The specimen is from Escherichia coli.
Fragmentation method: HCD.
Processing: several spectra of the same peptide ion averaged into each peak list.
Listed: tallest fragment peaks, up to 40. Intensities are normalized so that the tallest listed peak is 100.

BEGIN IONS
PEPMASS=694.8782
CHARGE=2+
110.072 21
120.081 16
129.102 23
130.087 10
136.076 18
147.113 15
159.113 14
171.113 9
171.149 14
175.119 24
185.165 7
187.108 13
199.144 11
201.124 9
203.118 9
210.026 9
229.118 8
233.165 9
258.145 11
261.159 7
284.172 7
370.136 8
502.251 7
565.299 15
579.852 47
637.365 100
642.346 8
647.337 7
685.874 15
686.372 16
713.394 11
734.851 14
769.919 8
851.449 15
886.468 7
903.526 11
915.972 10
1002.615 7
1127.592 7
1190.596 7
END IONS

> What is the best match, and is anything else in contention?
DDRVTSVLIGASR (0.99)

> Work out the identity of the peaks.
175.119 y1
903.526 y9
579.852 y11^2+
637.365 y12^2+
886.468 b8
370.136 b3-NH3
685.874 precursor-H2O^2+
686.372 precursor-NH3^2+
159.113 int(SV-CO)
171.113 int(IG)
187.108 int(SV)
201.124 int(VT)

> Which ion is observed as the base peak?
At m/z 637.365 the ion is y12^2+, which denotes the last 12 residues (DRVTSVLIGASR), charge 2+.

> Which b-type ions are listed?
b8.

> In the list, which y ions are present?
y1, y9, y11 and y12.

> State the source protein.
L-glyceraldehyde 3-phosphate reductase (gpr, Q46851), residues 292 to 304.